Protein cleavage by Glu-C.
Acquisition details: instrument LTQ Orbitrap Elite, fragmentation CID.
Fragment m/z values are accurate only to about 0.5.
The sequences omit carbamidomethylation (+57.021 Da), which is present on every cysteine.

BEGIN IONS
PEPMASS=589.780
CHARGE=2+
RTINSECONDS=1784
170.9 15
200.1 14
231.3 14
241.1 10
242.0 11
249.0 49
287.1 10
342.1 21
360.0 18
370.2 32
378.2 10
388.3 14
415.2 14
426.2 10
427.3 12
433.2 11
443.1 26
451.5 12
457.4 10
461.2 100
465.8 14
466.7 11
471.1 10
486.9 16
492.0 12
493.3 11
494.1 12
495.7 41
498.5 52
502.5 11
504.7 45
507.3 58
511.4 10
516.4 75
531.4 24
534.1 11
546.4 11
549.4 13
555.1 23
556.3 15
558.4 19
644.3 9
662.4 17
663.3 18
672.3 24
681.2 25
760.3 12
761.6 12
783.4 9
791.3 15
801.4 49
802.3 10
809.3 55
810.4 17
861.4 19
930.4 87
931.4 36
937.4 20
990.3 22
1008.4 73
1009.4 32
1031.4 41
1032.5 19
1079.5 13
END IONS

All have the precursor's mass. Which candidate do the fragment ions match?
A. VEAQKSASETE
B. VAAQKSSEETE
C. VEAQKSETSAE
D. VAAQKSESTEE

B
b and y ions matched in the spectrum: 9 for A, 19 for B, 4 for C and 15 for D.

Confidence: 99%
What each peak is:
ion	m/z
b2	170.9
b3	242.0
y2	249.0
b4	370.2
y3	378.2
y9++	504.7
y4 or b10-H2O++	507.3
b10++	516.4
b7	672.3
y6	681.2
b8-H2O	783.4
y7-H2O	791.3
b8	801.4
b8 M+1	802.3
y7	809.3
y7 M+1	810.4
b9	930.4
b9 M+1	931.4
y8	937.4
y9	1008.4
y9 M+1	1009.4
b10	1031.4
b10 M+1	1032.5
y10	1079.5